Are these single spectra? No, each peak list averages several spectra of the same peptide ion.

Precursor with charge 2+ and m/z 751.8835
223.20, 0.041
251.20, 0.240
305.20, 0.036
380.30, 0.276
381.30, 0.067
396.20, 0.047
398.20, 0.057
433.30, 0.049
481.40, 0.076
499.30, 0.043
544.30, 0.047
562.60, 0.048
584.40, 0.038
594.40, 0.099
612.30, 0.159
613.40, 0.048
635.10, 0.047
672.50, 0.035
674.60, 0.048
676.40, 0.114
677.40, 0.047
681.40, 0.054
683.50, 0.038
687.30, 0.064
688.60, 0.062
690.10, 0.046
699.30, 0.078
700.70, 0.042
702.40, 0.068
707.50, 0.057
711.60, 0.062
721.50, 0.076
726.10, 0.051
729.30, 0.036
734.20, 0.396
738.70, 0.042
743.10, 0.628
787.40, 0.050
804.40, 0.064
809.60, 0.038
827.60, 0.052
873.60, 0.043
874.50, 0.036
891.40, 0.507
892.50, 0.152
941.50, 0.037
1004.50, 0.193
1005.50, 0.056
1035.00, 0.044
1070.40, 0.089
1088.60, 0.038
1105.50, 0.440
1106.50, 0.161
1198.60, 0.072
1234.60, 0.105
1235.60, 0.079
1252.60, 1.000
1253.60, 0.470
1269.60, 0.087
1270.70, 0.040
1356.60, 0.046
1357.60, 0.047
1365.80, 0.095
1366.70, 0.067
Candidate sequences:
* HLFTLSQNEQASK	secure, 99%
Share of listed intensity explained: 78%; Bond coverage: 12 of 12; Source protein: Fatty acid synthase subunit beta (fas1, Q9UUG0); Species: Schizosaccharomyces pombe
Peak labels: 305.20 = y3, 433.30 = y4, 676.40 = y6, 804.40 = y7, 891.40 = y8, 1004.50 = y9, 1105.50 = y10, 1252.60 = y11, 1365.80 = y12, 683.50 = y12 2+, 251.20 = b2, 398.20 = b3, 499.30 = b4, 612.30 = b5, 699.30 = b6, 941.50 = b8, 1070.40 = b9, 1198.60 = b10, 1269.60 = b11, 1356.60 = b12, 787.40 = y7-NH3, 1088.60 = y10-NH3, 1234.60 = y11-H2O, 380.30 = b3-H2O, 594.40 = b5-H2O, 681.40 = b6-H2O, 223.20 = a2, 584.40 = a5, 743.10 = prec-H2O 2+, 381.30 = b3-H2O M+1, 613.40 = b5 M+1, 677.40 = y6 M+1, 892.50 = y8 M+1, 1005.50 = y9 M+1, 1106.50 = y10 M+1, 1253.60 = y11 M+1, 1270.70 = b11 M+1, 1357.60 = b12 M+1, 1366.70 = y12 M+1

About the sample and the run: The sample material stems from Schizosaccharomyces pombe. Fragmentation by CID. Fragment tolerance: 0.5 m/z.